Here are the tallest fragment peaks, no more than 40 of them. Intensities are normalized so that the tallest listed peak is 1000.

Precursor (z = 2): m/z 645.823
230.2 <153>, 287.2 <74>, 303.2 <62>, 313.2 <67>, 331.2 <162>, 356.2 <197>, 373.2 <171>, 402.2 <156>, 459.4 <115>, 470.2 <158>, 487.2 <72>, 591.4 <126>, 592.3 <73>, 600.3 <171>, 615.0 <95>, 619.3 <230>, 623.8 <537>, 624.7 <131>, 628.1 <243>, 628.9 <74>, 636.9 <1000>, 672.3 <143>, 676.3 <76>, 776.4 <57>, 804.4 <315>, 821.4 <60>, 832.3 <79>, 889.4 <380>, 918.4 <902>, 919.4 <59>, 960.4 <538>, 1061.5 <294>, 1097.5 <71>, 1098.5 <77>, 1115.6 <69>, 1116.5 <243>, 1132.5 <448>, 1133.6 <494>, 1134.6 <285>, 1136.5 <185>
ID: (+229.16)-TAGC(+57.02)GQNPTR
Match probability: 99%
Not ruled out: nothing close
PTMs: a TMT 6/10/11-plex tag on the N-terminus and carbamidomethylation on C4
Bonds covered: 8 of 9
Identified fragments:
230.2 <153> (n/a), 287.2 <74> (n/a), 303.2 <62> (a1), 313.2 <67> (n/a), 331.2 <162> (b1), 356.2 <197> (y3-NH3), 373.2 <171> (y3), 402.2 <156> (b2), 459.4 <115> (b3), 470.2 <158> (y4-NH3), 487.2 <72> (y4), 591.4 <126> (a4), 592.3 <73> (n/a), 600.3 <171> (n/a), 615.0 <95> (n/a), 619.3 <230> (b4), 623.8 <537> (n/a), 624.7 <131> (n/a), 628.1 <243> (n/a), 628.9 <74> (n/a), 636.9 <1000> (precursor-H2O^2), 672.3 <143> (y6), 676.3 <76> (b5), 776.4 <57> (a6), 804.4 <315> (b6), 821.4 <60> (n/a), 832.3 <79> (y7), 889.4 <380> (y8), 918.4 <902> (b7), 919.4 <59> (b7 iso1), 960.4 <538> (y9), 1061.5 <294> (n/a), 1097.5 <71> (n/a), 1098.5 <77> (b9-H2O), 1115.6 <69> (n/a), 1116.5 <243> (b9), 1132.5 <448> (n/a), 1133.6 <494> (n/a), 1134.6 <285> (n/a), 1136.5 <185> (n/a)

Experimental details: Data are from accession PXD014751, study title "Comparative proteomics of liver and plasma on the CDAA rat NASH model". The sample comes from Rattus norvegicus. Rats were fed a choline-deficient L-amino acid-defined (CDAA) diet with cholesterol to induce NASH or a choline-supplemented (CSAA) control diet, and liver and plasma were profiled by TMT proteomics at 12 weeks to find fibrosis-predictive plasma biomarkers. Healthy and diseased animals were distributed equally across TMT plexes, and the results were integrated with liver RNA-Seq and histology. Sample details: strain: Han Wistar (RjHan:WI); time: 12 weeks on diet; diet: CDAA and CSAA animals mixed in one TMT plex. Protease: trypsin. Acquisition: CID on Orbitrap Fusion Lumos. Fragment tolerance: 0.5 m/z.